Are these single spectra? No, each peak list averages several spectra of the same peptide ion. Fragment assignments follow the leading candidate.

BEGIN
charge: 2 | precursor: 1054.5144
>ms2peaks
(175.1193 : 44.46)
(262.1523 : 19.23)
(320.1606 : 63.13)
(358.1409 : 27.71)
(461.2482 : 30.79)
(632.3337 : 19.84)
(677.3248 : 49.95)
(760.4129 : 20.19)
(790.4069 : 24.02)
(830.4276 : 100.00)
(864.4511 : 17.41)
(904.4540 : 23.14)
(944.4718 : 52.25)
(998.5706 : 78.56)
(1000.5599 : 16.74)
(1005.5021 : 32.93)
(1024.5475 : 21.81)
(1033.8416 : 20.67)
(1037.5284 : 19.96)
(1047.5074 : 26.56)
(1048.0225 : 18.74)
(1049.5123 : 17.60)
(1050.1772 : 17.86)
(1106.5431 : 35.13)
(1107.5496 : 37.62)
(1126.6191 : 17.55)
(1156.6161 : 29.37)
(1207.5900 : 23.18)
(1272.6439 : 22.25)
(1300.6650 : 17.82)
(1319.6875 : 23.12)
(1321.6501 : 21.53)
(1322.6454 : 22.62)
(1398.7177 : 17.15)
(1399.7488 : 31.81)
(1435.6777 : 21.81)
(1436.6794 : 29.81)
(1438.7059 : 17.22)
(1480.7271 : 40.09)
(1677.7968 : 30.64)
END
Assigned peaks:
mz,ion
175.1193,y1 +R
262.1523,y2 +S
461.2482,y4 +AQ
677.3248,y6 +SE
790.4069,y7 +L
904.4540,y8 +N
1005.5021,y9 +T
1106.5431,y10 +T
1207.5900,y11 +T
1321.6501,y12 +N
1435.6777,y13 +N
1107.5496,y10 M+1
1322.6454,y12 M+1
1436.6794,y13 M+1
Peptide candidates:
1) SSAVTNLNNTTTNLSEAQSR (0.99)
Modifications: none | Theoretical neutral mass: 2107.0142 Da | Order not fixed by the main ion series: S1-L7, S15-E16, A17-Q18

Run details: Taxon: Escherichia coli. Fragmentation | HCD.